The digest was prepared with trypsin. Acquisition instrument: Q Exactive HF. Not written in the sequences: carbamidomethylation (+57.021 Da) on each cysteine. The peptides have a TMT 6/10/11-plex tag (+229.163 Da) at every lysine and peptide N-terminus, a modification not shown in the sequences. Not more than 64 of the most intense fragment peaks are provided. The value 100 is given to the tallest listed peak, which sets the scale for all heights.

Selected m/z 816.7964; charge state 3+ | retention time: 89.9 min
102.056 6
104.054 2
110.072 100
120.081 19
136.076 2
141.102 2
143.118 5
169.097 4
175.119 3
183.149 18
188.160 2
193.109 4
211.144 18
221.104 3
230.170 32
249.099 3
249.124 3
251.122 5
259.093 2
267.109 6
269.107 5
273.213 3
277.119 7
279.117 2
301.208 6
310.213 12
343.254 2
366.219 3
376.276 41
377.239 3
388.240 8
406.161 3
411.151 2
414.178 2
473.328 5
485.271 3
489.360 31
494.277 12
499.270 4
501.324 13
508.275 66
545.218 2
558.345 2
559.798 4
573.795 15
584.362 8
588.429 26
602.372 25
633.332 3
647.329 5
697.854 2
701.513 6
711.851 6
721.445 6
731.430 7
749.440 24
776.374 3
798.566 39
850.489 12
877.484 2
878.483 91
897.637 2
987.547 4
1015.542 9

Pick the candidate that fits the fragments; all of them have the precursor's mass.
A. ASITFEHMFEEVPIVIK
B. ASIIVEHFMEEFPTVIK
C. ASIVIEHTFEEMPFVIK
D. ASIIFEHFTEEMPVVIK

A fits best.

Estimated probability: 99%
Peaks accounted for: y1 376.276 | y2 489.360 | y3 588.429 | y4 701.513 | y5 798.566 | y6 897.637 | b1 301.208 | b2 388.240 | b3 501.324 | b4 602.372 | b5 749.440 | b6 878.483 | b7 1015.542 | b7^2 508.275 | b8^2 573.795 | b9^2 647.329 | b10^2 711.851 | b11^2 776.374 | b4-H2O 584.362 | b5-H2O 731.430 | b7-H2O^2 499.270 | a1 273.213 | a3 473.328 | a5 721.445 | a6 850.489 | a7 987.547 | internal PI-CO 183.149 | internal PI 211.144 | internal EH-H2O 249.099 | internal TF 249.124 | internal MF-CO 251.122 | internal EE 259.093 | internal EH 267.109 | internal HM 269.107 | internal FE 277.119 | internal MF 279.117 | internal VPI 310.213 | internal FEE 406.161 | internal FEH 414.178 | internal FEHM 545.218 | imm(E) 102.056 | imm(M) 104.054 | imm(H) 110.072 | imm(F) 120.081 | intact tag 230.170